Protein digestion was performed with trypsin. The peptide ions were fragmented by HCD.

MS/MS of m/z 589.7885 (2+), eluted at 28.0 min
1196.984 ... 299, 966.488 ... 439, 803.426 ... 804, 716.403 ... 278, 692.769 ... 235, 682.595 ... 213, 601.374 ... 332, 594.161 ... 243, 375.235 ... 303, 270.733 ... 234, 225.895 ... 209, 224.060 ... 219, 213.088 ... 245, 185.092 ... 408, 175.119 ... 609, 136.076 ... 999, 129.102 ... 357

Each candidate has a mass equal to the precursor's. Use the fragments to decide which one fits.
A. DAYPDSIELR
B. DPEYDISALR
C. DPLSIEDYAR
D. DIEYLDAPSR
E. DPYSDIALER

E; DPYSDIALER. Number of matched b and y ions: 1 for A, 3 for B, 3 for C, 1 for D and 6 for E.

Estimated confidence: 0.99
Assignments: imm(Y) (136.076) | y1 (175.119) | a2 (185.092) | b2 (213.088) | y5 (601.374) | y6 (716.403) | y7 (803.426) | y8 (966.488)